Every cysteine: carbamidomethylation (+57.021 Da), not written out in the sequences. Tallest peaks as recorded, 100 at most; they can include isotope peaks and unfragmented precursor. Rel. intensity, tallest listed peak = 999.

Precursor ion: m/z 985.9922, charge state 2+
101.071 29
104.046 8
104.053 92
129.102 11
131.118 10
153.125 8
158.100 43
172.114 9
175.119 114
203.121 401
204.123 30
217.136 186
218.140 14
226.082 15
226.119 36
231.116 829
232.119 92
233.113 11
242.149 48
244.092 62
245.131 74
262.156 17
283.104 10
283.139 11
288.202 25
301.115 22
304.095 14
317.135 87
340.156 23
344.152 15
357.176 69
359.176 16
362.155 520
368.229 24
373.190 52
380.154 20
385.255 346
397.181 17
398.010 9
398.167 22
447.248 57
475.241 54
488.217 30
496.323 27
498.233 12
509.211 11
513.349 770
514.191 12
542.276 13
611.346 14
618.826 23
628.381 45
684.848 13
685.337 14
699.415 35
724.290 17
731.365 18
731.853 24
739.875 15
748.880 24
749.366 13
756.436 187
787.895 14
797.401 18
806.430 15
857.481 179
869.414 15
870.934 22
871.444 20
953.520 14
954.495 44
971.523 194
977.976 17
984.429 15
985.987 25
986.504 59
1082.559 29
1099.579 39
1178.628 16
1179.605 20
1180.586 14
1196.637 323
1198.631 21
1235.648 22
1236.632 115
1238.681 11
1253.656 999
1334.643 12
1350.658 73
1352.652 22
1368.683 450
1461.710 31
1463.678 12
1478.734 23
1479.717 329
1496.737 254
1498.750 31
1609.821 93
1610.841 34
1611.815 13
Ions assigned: 1253.656: y12; 231.116: b2; 513.349: y4; 362.155: b3; 1368.683: y13; 203.121: a2; 385.255: y3; 1479.717: y14-NH3; 1196.637: y11; 1496.737: y14; 971.523: y9; 756.436: y7; 217.136: int MI-CO; 857.481: y8; 1236.632: y12-NH3; 175.119: y1; 1609.821: y15; 232.119: b2 M+1; 104.053: M immonium; 245.131: int MI; 1350.658: y13-H2O; 357.176: int IQD; 244.092: int QD; 447.248: a4; 475.241: b4; 373.190: int MIQ; 242.149: int IQ; 628.381: y5; 954.495: y9-NH3; 1099.579: y10; 226.119: int PQ; 699.415: y6; 204.123: a2 M+1; 488.217: int MIQD; 1082.559: y10-NH3; 101.071: Q immonium; 496.323: y4-NH3; 288.202: y2; 985.987: parent++; 368.229: y3-NH3; 748.880: y14++; 1478.734: y14-H2O; 618.826: y12-NH3++; 398.167: int QDGP; 1235.648: y12-H2O; 301.115: int QDG; 870.934: y16++; 1179.605: y11-NH3; 397.181: int GPQN; 1178.628: y11-H2O; 739.875: y14-H2O++; 953.520: y9-H2O; 218.140: int MI-CO M+1; 611.346: y5-NH3; 684.848: y13++; 498.233: int PQNTG; 283.139: int GPQ
Putative peptide: MVMIQDGPQNTGADKPLR, probability 99%
Elemental formula: C82H139N25O27S2
Matched intensity: 90%
Bond coverage: 16 of 17
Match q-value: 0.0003
Precursor neutral mass: 1969.970 Da
Order not shown by the fragments: M1-V2

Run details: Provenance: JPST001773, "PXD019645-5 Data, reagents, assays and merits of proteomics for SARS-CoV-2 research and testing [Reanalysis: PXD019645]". The digesting enzyme was trypsin. Instrument: Orbitrap Fusion Lumos.